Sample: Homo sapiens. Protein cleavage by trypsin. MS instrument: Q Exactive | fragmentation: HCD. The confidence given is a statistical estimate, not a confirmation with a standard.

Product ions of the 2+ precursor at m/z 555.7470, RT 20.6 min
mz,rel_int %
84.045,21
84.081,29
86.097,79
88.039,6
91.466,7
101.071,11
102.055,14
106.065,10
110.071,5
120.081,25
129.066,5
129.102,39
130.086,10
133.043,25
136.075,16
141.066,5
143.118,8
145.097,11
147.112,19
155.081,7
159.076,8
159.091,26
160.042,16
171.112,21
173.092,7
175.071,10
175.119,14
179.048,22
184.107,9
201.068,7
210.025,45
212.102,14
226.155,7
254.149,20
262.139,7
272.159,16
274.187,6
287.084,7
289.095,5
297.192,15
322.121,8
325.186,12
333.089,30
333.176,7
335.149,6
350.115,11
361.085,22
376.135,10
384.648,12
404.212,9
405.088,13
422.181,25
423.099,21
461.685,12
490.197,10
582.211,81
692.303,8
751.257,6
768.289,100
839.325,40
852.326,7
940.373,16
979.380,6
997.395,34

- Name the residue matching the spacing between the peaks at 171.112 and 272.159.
  They sit 101.047 apart, and that matches threonine (T) (residue mass 101.048).

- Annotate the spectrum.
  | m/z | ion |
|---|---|
| 175.119 | y(1) |
| 335.149 | y(2) |
| 422.181 | y(3) |
| 582.211 | y(4) |
| 768.289 | y(5) |
| 384.648 | y(5)++ |
| 839.325 | y(6) |
| 940.373 | y(7) |
| 997.395 | y(8) |
| 171.112 | b(2) |
| 272.159 | b(3) |
| 751.257 | y(5)-NH3 |
| 376.135 | y(5)-NH3++ |
| 461.685 | y(7)-H2O++ |
| 979.380 | y(8)-H2O |
| 490.197 | y(8)-H2O++ |
| 254.149 | b(3)-H2O |
| 325.186 | b(4)-H2O |
| 143.118 | a(2) |
| 141.066 | GT-H2O internal |
| 145.097 | TA-CO internal |
| 155.081 | TA-H2O internal |
| 159.076 | GT internal |
| 173.092 | TA internal |
| 86.097 | Imm-L/I |
| 133.043 | Imm-C(cam) |
| 159.091 | Imm-W |

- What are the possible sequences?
  LGTAWC[Carbamidomethyl]SC[Carbamidomethyl]R
Confidence in the match: almost certain
Probable co-eluting peptide: YKAAFTEC[Carbamidomethyl]C[Carbamidomethyl]QAADK (3+), giving y(1) 147.112, y(2) 262.139, y(3) 333.176, y(4) 404.212, y(6) 692.303, y(7) 852.326